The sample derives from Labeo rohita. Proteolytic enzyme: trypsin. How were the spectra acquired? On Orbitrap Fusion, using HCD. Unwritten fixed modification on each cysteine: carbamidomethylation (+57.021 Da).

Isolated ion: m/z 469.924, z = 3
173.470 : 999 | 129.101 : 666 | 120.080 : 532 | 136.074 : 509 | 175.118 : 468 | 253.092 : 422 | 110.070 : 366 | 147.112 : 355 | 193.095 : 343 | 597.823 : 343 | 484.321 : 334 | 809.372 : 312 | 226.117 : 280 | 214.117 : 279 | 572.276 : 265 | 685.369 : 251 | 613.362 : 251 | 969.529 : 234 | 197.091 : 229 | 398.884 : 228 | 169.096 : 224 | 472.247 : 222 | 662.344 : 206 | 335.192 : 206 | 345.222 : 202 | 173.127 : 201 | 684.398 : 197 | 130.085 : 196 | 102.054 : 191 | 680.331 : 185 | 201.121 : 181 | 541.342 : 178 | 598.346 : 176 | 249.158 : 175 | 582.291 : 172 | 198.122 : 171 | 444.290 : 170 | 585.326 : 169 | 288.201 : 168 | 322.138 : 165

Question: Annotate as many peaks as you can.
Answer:
110.070	imm H
129.101	y1-H2O
130.085	y1-NH3
147.112	y1
197.091	b2-NH3
214.117	b2
335.192	y3
398.884	y11 3+
472.247	y4
585.326	y5
597.823	y11 2+
684.398	y6
969.529	y9

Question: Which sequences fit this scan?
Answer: VNPQDGIVLHSTK
Reliability: 99%